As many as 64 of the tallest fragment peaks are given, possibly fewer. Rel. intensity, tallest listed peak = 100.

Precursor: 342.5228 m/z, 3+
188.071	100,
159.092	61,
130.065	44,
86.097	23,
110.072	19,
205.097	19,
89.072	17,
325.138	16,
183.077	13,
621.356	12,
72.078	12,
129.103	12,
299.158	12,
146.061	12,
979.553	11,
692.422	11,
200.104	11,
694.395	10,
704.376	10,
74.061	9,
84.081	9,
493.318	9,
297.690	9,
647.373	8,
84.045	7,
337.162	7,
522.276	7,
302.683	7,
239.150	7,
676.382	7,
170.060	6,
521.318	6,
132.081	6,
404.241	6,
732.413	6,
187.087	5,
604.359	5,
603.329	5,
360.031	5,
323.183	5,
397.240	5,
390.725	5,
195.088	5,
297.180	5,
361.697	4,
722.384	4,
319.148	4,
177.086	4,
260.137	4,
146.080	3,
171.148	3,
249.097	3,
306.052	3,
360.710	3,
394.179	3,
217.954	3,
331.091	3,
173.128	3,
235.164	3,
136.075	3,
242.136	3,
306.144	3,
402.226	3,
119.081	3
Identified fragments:
  159.092 imm(W)
  110.072 imm(H)
  205.097 y1
  183.077 b2-NH3
  621.356 b6
  200.104 b2
  74.061 imm(T)
  84.081 imm(K-NH3)
  84.045 imm(Q-NH3)
  337.162 b3
  522.276 b5
  187.087 y1-H2O
  603.329 b6-H2O
  323.183 int(HGK)
  319.148 b3-H2O
  360.710 b7(2+)
  394.179 b4
  306.144 y2
  402.226 b8-H2O(2+)
Likeliest peptide: AQHGKVVTW
ID confidence: 99%
PTMs: none
Chemical formula: C47H72N14O12
Precursor error: +1.1 ppm
Matched intensity: 32%
Bond coverage: 7 of 8
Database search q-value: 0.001
Protein: von Willebrand factor (VWF, P04275)
Taxon: Homo sapiens
Order not shown by the fragments: A1-Q2

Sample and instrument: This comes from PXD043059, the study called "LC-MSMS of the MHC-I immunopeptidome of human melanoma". The sample analysed here came from Homo sapiens. Recorded for this sample: extract: MHC class I immunoprecipitated peptides. No protease step here; the peptides were measured undigested. Data were collected on orbitrap.